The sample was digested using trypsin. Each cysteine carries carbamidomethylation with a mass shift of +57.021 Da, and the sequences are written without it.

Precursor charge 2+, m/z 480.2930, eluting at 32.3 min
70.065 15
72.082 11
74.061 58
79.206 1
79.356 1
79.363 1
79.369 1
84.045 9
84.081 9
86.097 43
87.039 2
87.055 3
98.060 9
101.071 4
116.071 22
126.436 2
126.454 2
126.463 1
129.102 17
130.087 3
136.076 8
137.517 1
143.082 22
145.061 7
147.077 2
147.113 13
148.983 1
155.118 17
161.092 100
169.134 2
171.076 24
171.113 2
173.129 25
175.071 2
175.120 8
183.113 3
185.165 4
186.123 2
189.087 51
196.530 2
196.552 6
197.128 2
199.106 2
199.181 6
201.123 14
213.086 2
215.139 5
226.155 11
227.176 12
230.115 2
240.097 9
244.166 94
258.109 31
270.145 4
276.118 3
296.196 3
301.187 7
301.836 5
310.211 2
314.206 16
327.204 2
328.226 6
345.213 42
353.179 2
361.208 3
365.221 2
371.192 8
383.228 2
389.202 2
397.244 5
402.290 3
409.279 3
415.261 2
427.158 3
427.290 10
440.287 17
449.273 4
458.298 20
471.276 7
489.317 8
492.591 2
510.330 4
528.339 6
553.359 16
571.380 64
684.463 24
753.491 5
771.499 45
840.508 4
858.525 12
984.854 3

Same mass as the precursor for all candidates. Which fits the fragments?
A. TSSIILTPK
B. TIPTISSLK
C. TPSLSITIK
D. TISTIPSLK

Result: A, TSSIILTPK.

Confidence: high
Annotated peaks: imm P at 70.07, a1 at 74.06, imm K-NH3 at 84.08, imm L/I at 86.10, y1-H2O at 129.10, y1-NH3 at 130.09, int. SS-CO at 147.08, y1 at 147.11, a2 at 161.09, b2-H2O at 171.08, int. TP-CO at 171.11, int. SI-CO at 173.13, int. SS at 175.07, int. SI-H2O at 183.11, b2 at 189.09, int. LT-H2O at 197.13, int. TP at 199.11, int. II-CO at 199.18, int. SI at 201.12, int. LT at 215.14, y2-H2O at 226.16, int. II at 227.18, y2 at 244.17, b3-H2O at 258.11, b3 at 276.12, int. SII-H2O at 296.20, int. SII at 314.21, y3-H2O at 327.20, y3 at 345.21, a4 at 361.21, b4-H2O at 371.19, b4 at 389.20, int. SIIL at 427.29, y4-H2O at 440.29, y4 at 458.30, y5 at 571.38, y6 at 684.46, y7-H2O at 753.49, y7 at 771.50, y8-H2O at 840.51, y8 at 858.53